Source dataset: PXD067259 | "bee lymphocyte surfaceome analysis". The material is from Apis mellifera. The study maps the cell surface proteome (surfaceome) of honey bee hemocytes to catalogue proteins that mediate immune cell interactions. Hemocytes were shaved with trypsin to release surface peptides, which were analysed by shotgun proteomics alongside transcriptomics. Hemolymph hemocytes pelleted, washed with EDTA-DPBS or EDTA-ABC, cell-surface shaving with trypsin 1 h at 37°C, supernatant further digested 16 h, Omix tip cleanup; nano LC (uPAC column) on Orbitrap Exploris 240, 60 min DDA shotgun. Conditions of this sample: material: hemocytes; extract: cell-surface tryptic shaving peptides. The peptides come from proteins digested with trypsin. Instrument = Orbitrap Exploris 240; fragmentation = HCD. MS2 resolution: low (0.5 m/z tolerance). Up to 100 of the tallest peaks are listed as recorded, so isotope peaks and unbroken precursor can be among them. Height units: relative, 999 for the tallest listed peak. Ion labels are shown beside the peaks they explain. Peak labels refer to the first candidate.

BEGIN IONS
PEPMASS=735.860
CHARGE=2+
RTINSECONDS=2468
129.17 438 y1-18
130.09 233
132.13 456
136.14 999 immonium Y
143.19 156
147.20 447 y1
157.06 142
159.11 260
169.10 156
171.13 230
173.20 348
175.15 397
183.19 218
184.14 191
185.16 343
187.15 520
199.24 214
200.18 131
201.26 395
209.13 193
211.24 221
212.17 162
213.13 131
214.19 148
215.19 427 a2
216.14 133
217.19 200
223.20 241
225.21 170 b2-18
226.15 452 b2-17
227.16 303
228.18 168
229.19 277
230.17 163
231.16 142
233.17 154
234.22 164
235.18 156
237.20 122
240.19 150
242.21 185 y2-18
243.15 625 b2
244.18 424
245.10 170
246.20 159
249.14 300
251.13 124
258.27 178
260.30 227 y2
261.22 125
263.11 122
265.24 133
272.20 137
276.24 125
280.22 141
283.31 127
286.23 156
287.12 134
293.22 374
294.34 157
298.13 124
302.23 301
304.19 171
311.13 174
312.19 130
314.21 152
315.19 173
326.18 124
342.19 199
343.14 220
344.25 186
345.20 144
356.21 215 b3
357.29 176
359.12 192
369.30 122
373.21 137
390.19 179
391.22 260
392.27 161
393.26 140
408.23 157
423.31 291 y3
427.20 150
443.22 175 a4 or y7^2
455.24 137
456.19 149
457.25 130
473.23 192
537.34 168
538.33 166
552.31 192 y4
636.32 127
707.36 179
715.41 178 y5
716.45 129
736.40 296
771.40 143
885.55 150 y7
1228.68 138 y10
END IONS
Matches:
1. NQLDDAVYEYLK [very high]
Mods: none
Bond coverage: 8 of 11
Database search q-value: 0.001
Precursor neutral mass: 1469.705 Da
Order taken from the database: N1-Q2, A6-V7